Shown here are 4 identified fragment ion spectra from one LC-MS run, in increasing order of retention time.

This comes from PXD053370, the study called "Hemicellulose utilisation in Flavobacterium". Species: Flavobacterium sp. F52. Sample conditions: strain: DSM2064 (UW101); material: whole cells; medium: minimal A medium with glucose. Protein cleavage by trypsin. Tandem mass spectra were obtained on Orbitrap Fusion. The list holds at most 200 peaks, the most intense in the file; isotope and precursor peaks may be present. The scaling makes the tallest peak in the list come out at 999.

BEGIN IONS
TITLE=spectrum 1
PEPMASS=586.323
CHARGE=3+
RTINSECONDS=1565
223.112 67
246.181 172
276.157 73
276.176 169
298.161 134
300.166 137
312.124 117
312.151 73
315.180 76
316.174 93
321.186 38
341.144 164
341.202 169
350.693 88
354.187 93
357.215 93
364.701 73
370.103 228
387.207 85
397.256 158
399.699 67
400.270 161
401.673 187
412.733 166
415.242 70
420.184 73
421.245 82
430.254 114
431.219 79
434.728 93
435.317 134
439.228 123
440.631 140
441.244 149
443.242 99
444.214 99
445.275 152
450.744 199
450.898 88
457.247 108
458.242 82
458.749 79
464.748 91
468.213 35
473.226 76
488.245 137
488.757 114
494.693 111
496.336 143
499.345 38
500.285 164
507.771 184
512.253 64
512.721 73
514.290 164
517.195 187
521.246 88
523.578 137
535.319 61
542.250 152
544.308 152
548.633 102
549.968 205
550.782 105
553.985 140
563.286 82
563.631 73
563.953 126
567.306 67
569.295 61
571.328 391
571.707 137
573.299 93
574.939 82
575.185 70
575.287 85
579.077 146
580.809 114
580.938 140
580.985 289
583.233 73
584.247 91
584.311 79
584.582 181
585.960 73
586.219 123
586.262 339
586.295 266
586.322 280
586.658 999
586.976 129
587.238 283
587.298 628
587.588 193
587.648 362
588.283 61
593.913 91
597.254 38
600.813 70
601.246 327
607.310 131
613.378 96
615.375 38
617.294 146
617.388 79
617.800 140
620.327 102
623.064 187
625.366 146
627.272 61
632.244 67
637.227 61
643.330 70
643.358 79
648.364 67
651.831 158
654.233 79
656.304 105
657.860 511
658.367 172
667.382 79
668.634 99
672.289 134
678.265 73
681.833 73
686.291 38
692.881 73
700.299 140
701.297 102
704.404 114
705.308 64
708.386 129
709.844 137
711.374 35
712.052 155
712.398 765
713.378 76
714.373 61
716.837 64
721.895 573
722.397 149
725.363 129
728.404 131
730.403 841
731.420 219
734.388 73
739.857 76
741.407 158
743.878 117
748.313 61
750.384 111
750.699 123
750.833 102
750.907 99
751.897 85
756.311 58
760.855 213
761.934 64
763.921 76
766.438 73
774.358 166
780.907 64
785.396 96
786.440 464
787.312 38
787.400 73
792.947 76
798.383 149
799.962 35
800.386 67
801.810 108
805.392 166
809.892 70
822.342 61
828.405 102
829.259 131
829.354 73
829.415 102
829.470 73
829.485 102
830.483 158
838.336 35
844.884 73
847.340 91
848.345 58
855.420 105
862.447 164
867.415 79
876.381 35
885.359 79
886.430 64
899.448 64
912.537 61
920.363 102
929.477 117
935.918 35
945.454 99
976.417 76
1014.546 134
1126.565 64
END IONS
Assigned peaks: 246.181 = y2 +VK, 445.275 = y4 +QA, 615.375 = y6 +GI, 730.403 = y7 +D, 829.485 = y8 +V, 415.242 = y8++, 657.860 = y12++, 721.895 = y13++ +Q, 315.180 = b2 +WK, 443.242 = b3 +Q, 350.693 = b5++ +EK, 464.748 = b7++ +DI, 514.290 = b8++ +V, 712.398 = y7-H2O, 713.378 = y7-NH3, 798.383 = b6-NH3, 399.699 = b6-NH3++, 563.286 = b9-NH3++, 586.322 = prec+++, 357.215 = internal KDI, 658.367 = y12++ M+1, 722.397 = y13++ M+1
Candidates, best first:
1) WKQEKDIVDGIQAVK 0.90
Formula: C79H129N21O24

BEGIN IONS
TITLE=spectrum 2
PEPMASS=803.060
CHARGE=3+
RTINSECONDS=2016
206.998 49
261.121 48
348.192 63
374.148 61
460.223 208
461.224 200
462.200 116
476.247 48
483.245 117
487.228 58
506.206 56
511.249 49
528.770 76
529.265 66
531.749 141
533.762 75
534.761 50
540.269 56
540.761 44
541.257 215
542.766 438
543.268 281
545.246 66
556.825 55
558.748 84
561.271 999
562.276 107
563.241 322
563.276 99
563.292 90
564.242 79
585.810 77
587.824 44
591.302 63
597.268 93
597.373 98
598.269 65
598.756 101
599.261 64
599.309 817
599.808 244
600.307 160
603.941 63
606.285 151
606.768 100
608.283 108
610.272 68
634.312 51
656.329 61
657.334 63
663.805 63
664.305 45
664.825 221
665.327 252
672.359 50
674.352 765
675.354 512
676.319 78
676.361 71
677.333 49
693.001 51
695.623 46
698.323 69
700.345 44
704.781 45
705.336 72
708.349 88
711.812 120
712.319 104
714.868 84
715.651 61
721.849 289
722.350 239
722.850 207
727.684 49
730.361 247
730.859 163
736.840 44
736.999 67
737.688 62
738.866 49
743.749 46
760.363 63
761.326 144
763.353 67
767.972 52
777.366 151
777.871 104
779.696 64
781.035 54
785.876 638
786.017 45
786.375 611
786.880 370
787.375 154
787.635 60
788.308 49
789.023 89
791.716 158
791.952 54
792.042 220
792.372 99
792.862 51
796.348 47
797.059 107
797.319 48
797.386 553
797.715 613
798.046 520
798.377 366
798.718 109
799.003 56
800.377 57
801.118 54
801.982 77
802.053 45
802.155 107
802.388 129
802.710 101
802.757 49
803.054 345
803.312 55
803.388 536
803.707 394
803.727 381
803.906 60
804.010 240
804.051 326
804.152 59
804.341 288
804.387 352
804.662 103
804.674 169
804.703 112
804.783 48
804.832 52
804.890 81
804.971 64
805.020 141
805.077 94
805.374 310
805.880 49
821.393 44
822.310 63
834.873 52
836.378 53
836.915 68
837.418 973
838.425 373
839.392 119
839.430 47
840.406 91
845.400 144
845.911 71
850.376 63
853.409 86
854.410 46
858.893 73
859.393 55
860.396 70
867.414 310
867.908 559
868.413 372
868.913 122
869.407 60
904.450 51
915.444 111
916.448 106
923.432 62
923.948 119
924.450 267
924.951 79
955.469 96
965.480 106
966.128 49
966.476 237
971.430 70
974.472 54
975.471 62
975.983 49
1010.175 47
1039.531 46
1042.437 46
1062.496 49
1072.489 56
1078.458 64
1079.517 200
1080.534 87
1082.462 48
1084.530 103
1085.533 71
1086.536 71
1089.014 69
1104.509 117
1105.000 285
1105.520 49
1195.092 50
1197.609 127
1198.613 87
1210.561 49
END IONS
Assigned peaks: 460.223 = y4, 561.271 = y5 +T, 674.352 = y6 +L, 837.418 = y7 +Y, 965.480 = y8 +Q, 483.245 = y8++, 1079.517 = y9 +N, 540.269 = y9++, 1210.561 = y10 +M, 597.373 = b5, 955.469 = b8 +END, 1084.530 = b9 +E, 542.766 = b9++, 1197.609 = b10 +L, 599.309 = b10++, 664.825 = b11++ +M, 721.849 = b12++ +N, 785.876 = b13++ +Q, 867.414 = b14++ +Y, 923.948 = b15++ +L, 974.472 = b16++ +T, 657.334 = y6-NH3, 1062.496 = y9-NH3, 531.749 = y9-NH3++, 597.268 = y10-NH3++, 1089.014 = y18-H2O++, 533.762 = b9-H2O++, 777.366 = b13-NH3++, 858.893 = b14-NH3++, 915.444 = b15-NH3++, 797.059 = prec-H2O+++, 797.386 = prec-NH3+++, 803.054 = prec+++, 374.148 = internal MNQ, 487.228 = internal LMNQ, 543.268 = b9++ M+1, 562.276 = y5 M+1, 599.808 = b10++ M+1, 600.307 = b10++ M+2, 665.327 = b11++ M+1, 675.354 = y6 M+1, 676.361 = y6 M+2, 722.350 = b12++ M+1, 722.850 = b12++ M+2, 777.871 = b13-NH3++ M+1, 786.375 = b13++ M+1, 786.880 = b13++ M+2, 787.375 = b13++ M+3, 797.715 = prec-NH3+++ M+1, 798.046 = prec-NH3+++ M+2, 798.377 = prec-NH3+++ M+3, 803.388 = prec+++ M+1, 803.727 = prec+++ M+2, 838.425 = y7 M+1, 839.430 = y7 M+2, 859.393 = b14-NH3++ M+1, 867.908 = b14++ M+1, 868.413 = b14++ M+2, 868.913 = b14++ M+3, 1085.533 = b9 M+1, 1086.536 = b9 M+2, 1198.613 = b10 M+1
Candidates, best first:
1) IVLRDENDELMNQYLTNNGR 0.99
Formula: C100H163N31O36S

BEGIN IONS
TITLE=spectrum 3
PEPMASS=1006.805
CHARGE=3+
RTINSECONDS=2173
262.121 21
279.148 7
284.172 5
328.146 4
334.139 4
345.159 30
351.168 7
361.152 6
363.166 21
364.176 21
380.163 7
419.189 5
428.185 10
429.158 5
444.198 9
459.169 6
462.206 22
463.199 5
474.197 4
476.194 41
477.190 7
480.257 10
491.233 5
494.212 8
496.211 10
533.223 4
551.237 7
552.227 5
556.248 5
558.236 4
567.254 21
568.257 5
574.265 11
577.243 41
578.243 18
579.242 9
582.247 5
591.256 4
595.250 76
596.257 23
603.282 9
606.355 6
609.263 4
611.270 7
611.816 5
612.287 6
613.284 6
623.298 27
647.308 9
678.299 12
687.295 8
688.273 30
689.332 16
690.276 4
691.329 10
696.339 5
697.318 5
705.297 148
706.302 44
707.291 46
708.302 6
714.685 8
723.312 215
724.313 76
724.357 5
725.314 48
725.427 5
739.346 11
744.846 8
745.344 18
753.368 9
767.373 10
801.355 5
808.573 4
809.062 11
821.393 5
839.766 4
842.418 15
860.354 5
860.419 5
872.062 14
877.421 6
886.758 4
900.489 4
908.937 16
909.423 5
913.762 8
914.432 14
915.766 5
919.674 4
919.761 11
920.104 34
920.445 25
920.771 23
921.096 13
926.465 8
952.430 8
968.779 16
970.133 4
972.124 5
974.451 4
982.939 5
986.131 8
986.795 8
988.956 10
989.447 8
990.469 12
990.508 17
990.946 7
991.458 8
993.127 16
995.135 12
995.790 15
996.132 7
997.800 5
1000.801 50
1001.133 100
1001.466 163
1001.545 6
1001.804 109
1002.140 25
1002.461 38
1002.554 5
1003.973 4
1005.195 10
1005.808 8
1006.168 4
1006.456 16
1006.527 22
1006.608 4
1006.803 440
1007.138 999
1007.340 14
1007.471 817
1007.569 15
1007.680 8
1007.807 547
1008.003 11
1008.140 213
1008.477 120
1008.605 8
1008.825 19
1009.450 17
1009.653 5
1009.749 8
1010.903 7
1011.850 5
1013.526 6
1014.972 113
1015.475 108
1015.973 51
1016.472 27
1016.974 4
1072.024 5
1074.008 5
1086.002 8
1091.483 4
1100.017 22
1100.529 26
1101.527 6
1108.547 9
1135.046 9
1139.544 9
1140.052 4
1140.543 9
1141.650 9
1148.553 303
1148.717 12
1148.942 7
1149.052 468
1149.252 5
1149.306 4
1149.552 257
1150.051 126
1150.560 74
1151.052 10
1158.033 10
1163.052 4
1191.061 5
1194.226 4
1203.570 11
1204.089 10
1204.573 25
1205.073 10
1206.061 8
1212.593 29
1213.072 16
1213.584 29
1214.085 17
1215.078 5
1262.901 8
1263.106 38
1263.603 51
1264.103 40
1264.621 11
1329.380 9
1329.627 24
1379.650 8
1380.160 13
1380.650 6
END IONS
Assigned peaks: 284.172 = y2 +HK, 1108.547 = y9, 623.298 = y10++ +H, 744.846 = y12++ +QD, 908.937 = y15++ +TNI, 1014.972 = y17++ +PD, 1100.017 = y19++ +GL, 1148.553 = y20++ +P, 1212.593 = y21++ +Q, 1263.106 = y22++ +T, 262.121 = b2 +NF, 363.166 = b3 +T, 494.212 = b4 +M, 595.250 = b5 +T, 723.312 = b6 +Q, 990.469 = b9 +PGL, 1139.544 = y20-H2O++, 1203.570 = y21-H2O++, 1204.089 = y21-NH3++, 345.159 = b3-H2O, 476.194 = b4-H2O, 577.243 = b5-H2O, 705.297 = b6-H2O, 860.354 = b8-NH3, 990.946 = b18-NH3++, 1000.801 = prec-H2O+++, 1001.133 = prec-NH3+++, 1006.803 = prec+++, 361.152 = internal MTQ, 380.163 = internal FTM, 578.243 = b5-H2O M+1, 579.242 = b5-H2O M+2, 596.257 = b5 M+1, 706.302 = b6-H2O M+1, 724.313 = b6 M+1, 725.314 = b6 M+2, 1001.466 = prec-NH3+++ M+1, 1001.804 = prec-NH3+++ M+2, 1002.140 = prec-NH3+++ M+3, 1007.138 = prec+++ M+1, 1007.471 = prec+++ M+2, 1007.807 = prec+++ M+3, 1015.475 = y17++ M+1, 1015.973 = y17++ M+2, 1016.472 = y17++ M+3, 1100.529 = y19++ M+1, 1140.052 = y20-H2O++ M+1, 1149.052 = y20++ M+1, 1149.552 = y20++ M+2, 1150.051 = y20++ M+3, 1263.603 = y22++ M+1, 1264.103 = y22++ M+2
Candidates, best first:
1) NFTMTQPGLPDTNIQDHSGYLQFEHK 0.90
Formula: C133H196N36O43S

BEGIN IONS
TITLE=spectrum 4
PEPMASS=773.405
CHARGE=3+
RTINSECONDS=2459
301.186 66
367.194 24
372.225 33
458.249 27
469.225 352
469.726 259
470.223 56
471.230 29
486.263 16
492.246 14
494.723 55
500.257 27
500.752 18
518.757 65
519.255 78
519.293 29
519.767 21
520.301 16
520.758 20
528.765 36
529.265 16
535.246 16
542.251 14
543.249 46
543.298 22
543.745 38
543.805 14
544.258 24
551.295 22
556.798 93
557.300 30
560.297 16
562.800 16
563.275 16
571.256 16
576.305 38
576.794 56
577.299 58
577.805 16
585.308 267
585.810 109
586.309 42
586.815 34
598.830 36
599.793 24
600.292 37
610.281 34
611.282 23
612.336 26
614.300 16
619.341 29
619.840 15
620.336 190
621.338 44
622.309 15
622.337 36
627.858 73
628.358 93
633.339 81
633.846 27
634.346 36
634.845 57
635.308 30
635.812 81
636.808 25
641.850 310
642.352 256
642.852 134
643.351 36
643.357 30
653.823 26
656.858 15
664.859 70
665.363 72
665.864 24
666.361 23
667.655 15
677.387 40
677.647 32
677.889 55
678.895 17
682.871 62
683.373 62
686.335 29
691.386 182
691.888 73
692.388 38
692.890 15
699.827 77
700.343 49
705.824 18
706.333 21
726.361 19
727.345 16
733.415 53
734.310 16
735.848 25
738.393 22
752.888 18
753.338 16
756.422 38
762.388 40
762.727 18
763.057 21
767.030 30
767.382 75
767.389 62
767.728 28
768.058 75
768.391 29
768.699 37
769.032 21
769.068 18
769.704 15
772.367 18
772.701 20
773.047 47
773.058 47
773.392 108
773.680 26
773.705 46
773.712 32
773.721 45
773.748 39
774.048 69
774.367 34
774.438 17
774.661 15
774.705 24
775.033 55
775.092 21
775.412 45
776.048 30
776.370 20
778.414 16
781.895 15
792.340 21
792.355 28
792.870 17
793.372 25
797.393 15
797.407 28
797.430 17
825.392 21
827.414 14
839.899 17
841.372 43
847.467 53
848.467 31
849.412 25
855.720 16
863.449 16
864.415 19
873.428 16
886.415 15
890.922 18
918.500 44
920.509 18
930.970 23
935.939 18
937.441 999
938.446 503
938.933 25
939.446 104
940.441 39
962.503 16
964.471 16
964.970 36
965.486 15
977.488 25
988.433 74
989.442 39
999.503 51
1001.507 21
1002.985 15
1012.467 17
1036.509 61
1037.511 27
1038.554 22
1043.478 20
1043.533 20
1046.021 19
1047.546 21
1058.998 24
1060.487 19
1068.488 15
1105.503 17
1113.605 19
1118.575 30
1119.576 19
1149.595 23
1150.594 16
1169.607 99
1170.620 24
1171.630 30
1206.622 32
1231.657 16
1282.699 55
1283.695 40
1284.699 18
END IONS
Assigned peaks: 367.194 = y3 +YGK, 610.281 = y5 +NE, 937.441 = y8 +PMV, 469.225 = y8++, 1036.509 = y9 +V, 518.757 = y9++, 1149.595 = y10 +L, 1206.622 = y11 +G, 781.895 = y14++ +ENL, 930.970 = y17++ +ANL, 756.422 = b7, 999.503 = b9 +EN, 500.257 = b9++, 556.798 = b10++ +L, 1169.607 = b11 +G, 585.308 = b11++, 1282.699 = b12 +L, 641.850 = b12++, 691.386 = b13++ +V, 1043.533 = y19-NH3++, 576.305 = b11-H2O++, 576.794 = b11-NH3++, 633.339 = b12-NH3++, 682.871 = b13-NH3++, 571.256 = internal PMVNE, 734.310 = internal PMVNEY, 469.726 = y8++ M+1, 519.255 = y9++ M+1, 557.300 = b10++ M+1, 577.299 = b11-NH3++ M+1, 577.805 = b11-NH3++ M+2, 585.810 = b11++ M+1, 586.309 = b11++ M+2, 586.815 = b11++ M+3, 611.282 = y5 M+1, 633.846 = b12-NH3++ M+1, 634.346 = b12-NH3++ M+2, 642.352 = b12++ M+1, 642.852 = b12++ M+2, 643.351 = b12++ M+3, 643.357 = b12++ M+3, 683.373 = b13-NH3++ M+1, 691.888 = b13++ M+1, 692.388 = b13++ M+2, 692.890 = b13++ M+3, 938.446 = y8 M+1, 939.446 = y8 M+2, 940.441 = y8 M+3, 1037.511 = y9 M+1, 1150.594 = y10 M+1, 1170.620 = b11 M+1, 1171.630 = b11 M+2, 1283.695 = b12 M+1, 1284.699 = b12 M+2
Candidates, best first:
1) KSEIANLENLGLVPMVNEYGK 0.90
Formula: C102H168N26O33S